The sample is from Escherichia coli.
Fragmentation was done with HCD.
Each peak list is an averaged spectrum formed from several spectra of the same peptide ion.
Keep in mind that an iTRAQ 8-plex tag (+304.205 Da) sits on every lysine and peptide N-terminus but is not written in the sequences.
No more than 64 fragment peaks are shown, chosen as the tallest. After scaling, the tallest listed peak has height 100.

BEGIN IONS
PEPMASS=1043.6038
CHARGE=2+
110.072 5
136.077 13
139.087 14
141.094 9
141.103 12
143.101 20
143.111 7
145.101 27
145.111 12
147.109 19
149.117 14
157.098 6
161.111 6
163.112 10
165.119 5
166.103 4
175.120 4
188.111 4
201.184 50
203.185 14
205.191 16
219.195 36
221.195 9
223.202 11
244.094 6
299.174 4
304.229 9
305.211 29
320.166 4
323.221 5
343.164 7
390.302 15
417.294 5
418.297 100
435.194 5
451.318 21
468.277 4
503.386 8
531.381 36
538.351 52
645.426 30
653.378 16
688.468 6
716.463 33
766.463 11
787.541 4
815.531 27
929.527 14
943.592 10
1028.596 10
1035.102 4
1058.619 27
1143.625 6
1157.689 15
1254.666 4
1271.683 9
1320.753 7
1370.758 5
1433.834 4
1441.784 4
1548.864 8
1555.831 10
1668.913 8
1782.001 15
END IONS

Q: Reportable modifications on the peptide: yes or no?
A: Modifications to report: none.

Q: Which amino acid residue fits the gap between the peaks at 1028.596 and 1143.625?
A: Peak-to-peak difference 115.029; matches aspartate (D), residue mass 115.027.

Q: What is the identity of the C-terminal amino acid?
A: The residue is lysine (K).

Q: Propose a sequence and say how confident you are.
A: LINAVQDVYLDSK (firm, 99%)

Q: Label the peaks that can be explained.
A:
| m/z | ion |
|---|---|
| 451.318 | y1 +K |
| 538.351 | y2 +S |
| 653.378 | y3 +D |
| 766.463 | y4 +L |
| 929.527 | y5 +Y |
| 1028.596 | y6 +V |
| 1143.625 | y7 +D |
| 1271.683 | y8 +Q |
| 1370.758 | y9 +V |
| 1441.784 | y10 +A |
| 1555.831 | y11 +N |
| 1668.913 | y12 +I |
| 418.297 | b1 +L |
| 531.381 | b2 +I |
| 645.426 | b3 +N |
| 716.463 | b4 +A |
| 815.531 | b5 +V |
| 943.592 | b6 +Q |
| 1058.619 | b7 +D |
| 1157.689 | b8 +V |
| 1320.753 | b9 +Y |
| 1433.834 | b10 +L |
| 1548.864 | b11 +D |
| 1254.666 | y8-NH3 |
| 390.302 | a1 |
| 503.386 | a2 |
| 688.468 | a4 |
| 787.541 | a5 |
| 1035.102 | prec-NH3(2+) |
| 244.094 | QD internal |
| 299.174 | INA internal |
| 343.164 | VQD internal |
| 136.077 | immonium Y |
| 305.211 | whole tag |

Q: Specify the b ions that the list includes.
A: b1, b2, b3, b4, b5, b6, b7, b8, b9, b10 and b11.

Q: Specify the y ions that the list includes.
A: y1, y2, y3, y4, y5, y6, y7, y8, y9, y10, y11 and y12.

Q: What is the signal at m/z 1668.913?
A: The annotation at m/z 1668.913 is y12, which stands for the last 12 residues (INAVQDVYLDSK), charge 1+.